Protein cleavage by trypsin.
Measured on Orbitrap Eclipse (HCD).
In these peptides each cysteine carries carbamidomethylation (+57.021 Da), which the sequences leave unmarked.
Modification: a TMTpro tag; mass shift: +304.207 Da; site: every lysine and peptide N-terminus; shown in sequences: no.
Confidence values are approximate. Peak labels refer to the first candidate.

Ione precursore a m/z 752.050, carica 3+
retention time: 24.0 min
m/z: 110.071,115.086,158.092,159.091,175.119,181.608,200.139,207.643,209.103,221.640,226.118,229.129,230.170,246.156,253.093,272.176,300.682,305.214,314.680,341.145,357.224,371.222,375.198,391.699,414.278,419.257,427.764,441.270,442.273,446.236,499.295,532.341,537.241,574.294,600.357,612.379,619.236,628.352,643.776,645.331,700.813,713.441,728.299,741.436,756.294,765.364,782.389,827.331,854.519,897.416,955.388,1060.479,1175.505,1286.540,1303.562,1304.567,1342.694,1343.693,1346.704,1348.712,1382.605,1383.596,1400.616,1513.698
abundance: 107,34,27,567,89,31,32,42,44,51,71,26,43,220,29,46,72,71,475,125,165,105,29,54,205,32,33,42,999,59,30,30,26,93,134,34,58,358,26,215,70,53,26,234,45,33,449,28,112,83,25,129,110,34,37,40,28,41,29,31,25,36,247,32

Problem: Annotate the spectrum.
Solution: y1 175.119, y2 246.156, y3 375.198, y4 446.236, y5 574.294, y6 645.331, y7 782.389, y7^2 391.699, y8 897.416, y9 1060.479, y10 1175.505, y11 1303.562, y12 1400.616, y12^2 700.813, y13 1513.698, b1 442.273, b1^2 221.640, b2 628.352, b2^2 314.680, b3 741.436, b3^2 371.222, b4 854.519, b4^2 427.764, y1-NH3 158.092, y2-NH3 229.129, y7-NH3 765.364, y11-NH3 1286.540, y11-NH3^2 643.776, y12-H2O 1382.605, y12-NH3 1383.596, a1 414.278, a2 600.357, a3 713.441, int. HA 209.103, int. PQ 226.118, int. DH 253.093, int. PQD 341.145, int. PQDYD 619.236, int. PQDYDH 756.294, H immonium 110.071, W immonium 159.091, intact tag 305.214, y11+i 1304.567

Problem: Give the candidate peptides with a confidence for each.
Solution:
- HWILPQDYDHAQAEAR | almost certain, 99%

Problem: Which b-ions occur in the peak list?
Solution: b1, b2, b3 and b4.

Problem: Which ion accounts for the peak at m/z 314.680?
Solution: m/z 314.680, ion b2^2, the first 2 residues (HW), charge 2+.

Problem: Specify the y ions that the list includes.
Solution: y1, y2, y3, y4, y5, y6, y7, y8, y9, y10, y11, y12 and y13.

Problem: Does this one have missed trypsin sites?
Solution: No missed sites.